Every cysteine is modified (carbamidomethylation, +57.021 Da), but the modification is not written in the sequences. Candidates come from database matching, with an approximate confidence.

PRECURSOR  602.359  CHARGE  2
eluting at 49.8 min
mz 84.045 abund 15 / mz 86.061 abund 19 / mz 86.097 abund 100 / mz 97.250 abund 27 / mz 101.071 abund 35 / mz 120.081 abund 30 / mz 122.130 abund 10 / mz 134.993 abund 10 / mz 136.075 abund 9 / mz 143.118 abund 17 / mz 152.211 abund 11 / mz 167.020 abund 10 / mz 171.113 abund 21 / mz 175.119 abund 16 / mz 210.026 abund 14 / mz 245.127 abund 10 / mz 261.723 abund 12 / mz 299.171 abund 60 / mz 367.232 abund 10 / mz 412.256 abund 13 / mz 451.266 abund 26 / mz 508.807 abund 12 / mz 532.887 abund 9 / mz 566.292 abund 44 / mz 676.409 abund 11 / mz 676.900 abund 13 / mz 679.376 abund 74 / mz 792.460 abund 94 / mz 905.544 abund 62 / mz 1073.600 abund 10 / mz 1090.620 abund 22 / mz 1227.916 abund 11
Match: LGQLLIDYLR, probability 0.99
Modified residues: none
Calculated monoisotopic mass: 1202.7023 Da
Explained intensity: 74%
Backbone bonds with an ion: 8 of 9
Stretches of unproven order: Y8-L9
Peak annotations: immonium Q-NH3 at 84.045 | immonium L/I at 86.097 | immonium Q at 101.071 | immonium Y at 136.075 | a2 at 143.118 | b2 at 171.113 | y1 at 175.119 | b3 at 299.171 | b4 at 412.256 | y3 at 451.266 | y4 at 566.292 | y5 at 679.376 | y6 at 792.460 | y7 at 905.544 | y9-NH3 at 1073.600 | y9 at 1090.620

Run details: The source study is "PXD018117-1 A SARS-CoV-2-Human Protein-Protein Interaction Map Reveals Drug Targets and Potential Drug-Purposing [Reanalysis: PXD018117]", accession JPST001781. Proteolysis: trypsin. MS used: Q Exactive Plus.